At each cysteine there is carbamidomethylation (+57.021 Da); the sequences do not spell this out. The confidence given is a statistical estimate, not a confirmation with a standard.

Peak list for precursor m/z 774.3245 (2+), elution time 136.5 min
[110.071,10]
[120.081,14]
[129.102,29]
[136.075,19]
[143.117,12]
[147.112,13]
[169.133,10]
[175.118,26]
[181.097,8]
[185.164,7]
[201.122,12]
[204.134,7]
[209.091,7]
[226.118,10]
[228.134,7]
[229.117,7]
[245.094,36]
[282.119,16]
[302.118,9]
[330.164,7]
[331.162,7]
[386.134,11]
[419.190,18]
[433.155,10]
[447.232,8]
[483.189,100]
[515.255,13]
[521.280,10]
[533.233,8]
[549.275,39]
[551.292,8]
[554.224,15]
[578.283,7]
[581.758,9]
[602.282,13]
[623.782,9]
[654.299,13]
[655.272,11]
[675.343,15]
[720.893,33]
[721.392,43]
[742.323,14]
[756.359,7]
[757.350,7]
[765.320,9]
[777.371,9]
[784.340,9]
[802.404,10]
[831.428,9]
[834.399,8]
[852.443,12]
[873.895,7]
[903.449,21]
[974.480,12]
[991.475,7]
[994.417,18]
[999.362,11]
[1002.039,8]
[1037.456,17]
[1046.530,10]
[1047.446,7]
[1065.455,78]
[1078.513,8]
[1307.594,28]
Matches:
#1 SGHPGLPMGCAPM(+15.99)GY (confidence 99%)
Modified residues: oxidation on M13
Mass error: -1.4 ppm
Share of listed intensity explained: 45%
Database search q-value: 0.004
Specificity: one end was not made by the enzyme
Identified fragments:
110.071: Imm-H
136.075: Imm-Y
282.119: b3
302.118: int PM(+15.99)G
386.134: y3
419.190: y4-CH4SO
483.189: y4
521.280: a6
533.233: b11++
549.275: b6
554.224: y5
581.758: b12++
655.272: b13++
742.323: precursor-CH4SO++
765.320: precursor-H2O++
777.371: b8
834.399: b9
994.417: b10
999.362: y9
1037.456: a11
1047.446: b11-H2O
1065.455: b11

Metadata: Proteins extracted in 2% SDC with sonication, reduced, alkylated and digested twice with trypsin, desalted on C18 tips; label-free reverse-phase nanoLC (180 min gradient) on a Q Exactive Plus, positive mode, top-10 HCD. Sample conditions: organism: Synechococcus; treatment: cyanophage infection. Proteins were digested with trypsin. Fragmentation | HCD.